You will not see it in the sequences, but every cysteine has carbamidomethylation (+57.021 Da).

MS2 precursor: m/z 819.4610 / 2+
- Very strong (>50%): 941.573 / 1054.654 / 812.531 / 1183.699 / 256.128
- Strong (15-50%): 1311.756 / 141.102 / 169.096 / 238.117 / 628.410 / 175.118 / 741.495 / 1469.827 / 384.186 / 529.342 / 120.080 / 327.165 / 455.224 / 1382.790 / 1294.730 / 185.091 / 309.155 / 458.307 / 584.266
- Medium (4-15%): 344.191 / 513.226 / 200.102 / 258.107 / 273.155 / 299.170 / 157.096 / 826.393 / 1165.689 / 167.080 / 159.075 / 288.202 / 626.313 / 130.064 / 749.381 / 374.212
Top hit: APSAQELEAIVAAVLR
Confidence in the match: confident
PTMs: none
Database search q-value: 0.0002
Protein's organism: Nitrospira moscoviensis
Residues whose order the peaks leave open: A1-P2, A13-V14
Annotation: 941.573 = y9, 1054.654 = y10, 812.531 = y8, 1183.699 = y11, 256.128 = b3, 1311.756 = y12, 141.102 = a2, 169.096 = b2, 238.117 = b3-18, 628.410 = y6, 175.118 = y1, 741.495 = y7, 1469.827 = y14, 384.186 = internal-PSAQ, 529.342 = y5, 327.165 = b4, 455.224 = b5, 1382.790 = y13, 1294.730 = y12-17, 185.091 = internal-PS, 309.155 = b4-18, 458.307 = y4, 584.266 = b6, 513.226 = internal-PSAQE, 200.102 = internal-AQ, 258.107 = internal-QE, 299.170 = a4, 157.096 = internal-PS-28, 826.393 = b8, 1165.689 = y11-18, 167.080 = internal-PS-18, 159.075 = internal-SA, 288.202 = y2, 626.313 = internal-PSAQEL

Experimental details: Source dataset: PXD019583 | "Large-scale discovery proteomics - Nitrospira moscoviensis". Sample species: Nitrospira moscoviensis. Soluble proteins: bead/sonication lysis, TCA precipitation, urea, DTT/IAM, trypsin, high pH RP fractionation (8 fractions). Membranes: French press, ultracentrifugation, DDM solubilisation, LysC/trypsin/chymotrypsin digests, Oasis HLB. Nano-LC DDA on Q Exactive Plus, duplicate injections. Digestion: trypsin.